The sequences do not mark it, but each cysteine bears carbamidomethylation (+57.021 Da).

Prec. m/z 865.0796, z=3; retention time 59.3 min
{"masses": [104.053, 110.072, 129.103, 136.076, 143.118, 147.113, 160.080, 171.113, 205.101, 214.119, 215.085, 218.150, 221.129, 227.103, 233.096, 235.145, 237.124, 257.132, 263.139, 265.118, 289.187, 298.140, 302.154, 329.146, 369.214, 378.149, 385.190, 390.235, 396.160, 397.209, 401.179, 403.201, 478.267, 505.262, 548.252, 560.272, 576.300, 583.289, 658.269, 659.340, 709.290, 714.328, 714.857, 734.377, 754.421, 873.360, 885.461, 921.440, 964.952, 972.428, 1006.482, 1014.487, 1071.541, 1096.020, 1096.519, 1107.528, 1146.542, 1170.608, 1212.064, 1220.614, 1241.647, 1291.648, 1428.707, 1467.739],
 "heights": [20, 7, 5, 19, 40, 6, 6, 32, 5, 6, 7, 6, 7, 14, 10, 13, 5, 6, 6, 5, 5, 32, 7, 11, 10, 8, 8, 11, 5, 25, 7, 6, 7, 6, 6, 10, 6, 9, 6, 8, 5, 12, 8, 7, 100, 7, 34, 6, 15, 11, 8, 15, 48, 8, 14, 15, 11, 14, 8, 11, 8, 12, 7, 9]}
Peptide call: AVMTYVSSYYHALTSSQQADTAAK, confident, 99%
Precursor error: +0.1 ppm | Share of listed intensity explained: 42% | Source protein: Alpha-actinin-1-like (LOC116297027, A0A6P8HXB0) | Precursor neutral mass: 2592.217 Da | Order not fixed by the main ion series: A1-V2, S8-Y10, S15-Q18
Matched peaks:
143.118  a2
171.113  b2
104.053  imm(M)
136.076  imm(Y)
1107.528  y11
964.952  y18²⁺
1014.487  y19²⁺
1096.519  y20²⁺ 13C
1291.648  y13
1146.542  y21²⁺
390.235  y4
1220.614  y12
1006.482  y10
714.857  y14²⁺
385.190  b4-H2O
1096.020  y20²⁺
378.149  int. MTY-H2O
1212.064  y22²⁺
302.154  b3
1428.707  y14
110.072  imm(H)
576.300  y6
921.440  y17²⁺
548.252  b5-H2O
218.150  y2
403.201  b4
505.262  y5
147.113  y1
129.103  y1-H2O
289.187  y3
396.160  int. MTY

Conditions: The origin of the sample is Actinia fragacea. Experimental condition: extract: SDT buffer protein extract, trypsin digest. Protein cleavage by trypsin. Precursors were fragmented using HCD; instrument: Q Exactive HF.